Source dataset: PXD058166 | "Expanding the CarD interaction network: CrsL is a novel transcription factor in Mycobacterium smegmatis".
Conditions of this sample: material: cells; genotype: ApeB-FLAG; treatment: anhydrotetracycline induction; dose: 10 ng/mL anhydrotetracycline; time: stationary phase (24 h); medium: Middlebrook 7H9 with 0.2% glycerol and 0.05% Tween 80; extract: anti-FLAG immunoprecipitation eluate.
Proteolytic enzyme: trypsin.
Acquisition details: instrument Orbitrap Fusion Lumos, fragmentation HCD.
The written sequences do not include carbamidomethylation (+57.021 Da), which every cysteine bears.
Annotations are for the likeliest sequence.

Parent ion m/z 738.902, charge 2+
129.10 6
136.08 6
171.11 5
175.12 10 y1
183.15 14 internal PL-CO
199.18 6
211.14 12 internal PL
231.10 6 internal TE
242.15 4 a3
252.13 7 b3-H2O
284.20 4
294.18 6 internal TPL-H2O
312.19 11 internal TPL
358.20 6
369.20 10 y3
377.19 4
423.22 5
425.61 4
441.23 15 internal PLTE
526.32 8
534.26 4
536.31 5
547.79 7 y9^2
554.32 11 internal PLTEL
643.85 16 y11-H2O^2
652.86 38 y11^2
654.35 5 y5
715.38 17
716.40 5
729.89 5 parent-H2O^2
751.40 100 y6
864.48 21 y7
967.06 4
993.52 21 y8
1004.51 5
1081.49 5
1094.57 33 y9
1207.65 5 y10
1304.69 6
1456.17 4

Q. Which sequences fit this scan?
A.
* ATPLTELPWVGHR 99%

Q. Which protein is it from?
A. Glycine/D-amino acid oxidase (MSMEG_6471, A0R696), residues 417 to 429 (shared; other genes: 1).

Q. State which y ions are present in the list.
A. y1, y3, y5, y6, y7, y8, y9, y10 and y11.

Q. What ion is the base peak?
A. The signal at m/z 751.40 is annotated y6: the last 6 residues (PWVGHR), charge 1+.